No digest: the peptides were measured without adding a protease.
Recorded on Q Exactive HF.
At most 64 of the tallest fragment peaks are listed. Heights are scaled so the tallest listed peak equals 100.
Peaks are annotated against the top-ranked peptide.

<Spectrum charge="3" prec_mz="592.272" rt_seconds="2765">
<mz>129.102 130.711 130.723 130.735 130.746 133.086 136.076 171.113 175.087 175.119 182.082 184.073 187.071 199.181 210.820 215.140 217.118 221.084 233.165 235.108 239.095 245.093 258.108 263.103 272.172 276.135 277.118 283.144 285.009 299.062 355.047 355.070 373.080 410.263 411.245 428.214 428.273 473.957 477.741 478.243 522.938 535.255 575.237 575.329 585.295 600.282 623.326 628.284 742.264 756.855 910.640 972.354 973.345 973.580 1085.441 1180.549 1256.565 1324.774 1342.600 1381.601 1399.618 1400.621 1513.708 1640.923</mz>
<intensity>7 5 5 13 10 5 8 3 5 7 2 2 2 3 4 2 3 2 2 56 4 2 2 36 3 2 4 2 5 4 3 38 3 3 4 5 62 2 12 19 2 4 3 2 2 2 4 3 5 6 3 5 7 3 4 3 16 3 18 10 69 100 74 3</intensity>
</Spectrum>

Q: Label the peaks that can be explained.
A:
- y1 +R, 175.119
- y3 +PR, 428.273
- y9 2+, 477.741
- y10 2+ +D, 535.255
- y12 2+ +GE, 628.284
- y13 +S, 1342.600
- y14 +G, 1399.618
- y15 2+ +L, 756.855
- b2 +DF, 263.103
- y3-H2O, 410.263
- y3-NH3, 411.245
- y5-NH3, 623.326
- y14-H2O, 1381.601
- b2-H2O, 245.093
- a2, 235.108
- int(LG), 171.113
- int(GE), 187.071
- int(EGA), 258.108
- y14 iso1, 1400.621

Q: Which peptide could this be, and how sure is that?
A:
1. DFLGSGEDGEGAPDPRR (confident, 99%)

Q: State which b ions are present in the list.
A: b2.

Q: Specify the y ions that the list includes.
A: y1, y3, y9, y10, y12, y13, y14 and y15.